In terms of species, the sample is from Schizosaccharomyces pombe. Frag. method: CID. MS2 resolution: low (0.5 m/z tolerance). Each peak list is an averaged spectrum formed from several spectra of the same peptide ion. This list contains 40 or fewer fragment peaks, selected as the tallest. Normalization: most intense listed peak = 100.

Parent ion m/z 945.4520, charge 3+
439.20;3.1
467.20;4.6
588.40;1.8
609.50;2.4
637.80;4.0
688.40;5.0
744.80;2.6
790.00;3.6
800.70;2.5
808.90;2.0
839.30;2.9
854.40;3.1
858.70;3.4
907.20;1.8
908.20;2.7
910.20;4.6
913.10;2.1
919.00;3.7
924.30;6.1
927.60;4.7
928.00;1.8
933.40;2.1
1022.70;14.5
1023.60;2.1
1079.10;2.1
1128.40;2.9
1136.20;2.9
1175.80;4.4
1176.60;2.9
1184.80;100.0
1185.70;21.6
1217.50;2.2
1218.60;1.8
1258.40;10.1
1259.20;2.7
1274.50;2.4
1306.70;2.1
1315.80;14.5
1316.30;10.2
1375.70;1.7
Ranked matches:
1) GM[+15.9949]DFPNITQVVQITGPSNTDDYIHR (prob. 0.99)
Intensity explained: 68%
Backbone bonds with an ion: 13 of 24
Protein match: ATP-dependent RNA helicase mss116, mitochondrial (mss116, O13622)
Protein positions: 356-380
Organism: Schizosaccharomyces pombe
Order not shown by the fragments: G1-M2, T8-Q9, V11-Q12, P16-D21, Y22-R25
Fragment assignments: 588.40 -> y4 | 1217.50 -> y10 | 609.50 -> y10^2 | 1274.50 -> y11 +G | 637.80 -> y11^2 | 1375.70 -> y12 +T | 688.40 -> y12^2 | 744.80 -> y13^2 +I | 858.70 -> y15^2 +VQ | 908.20 -> y16^2 +V | 1022.70 -> y18^2 +TQ | 1079.10 -> y19^2 +I | 1136.20 -> y20^2 +N | 1184.80 -> y21^2 +P | 1258.40 -> y22^2 +F | 839.30 -> y22^3 | 1315.80 -> y23^2 +D | 467.20 -> b4 | 1306.70 -> y23-H2O^2 | 439.20 -> a4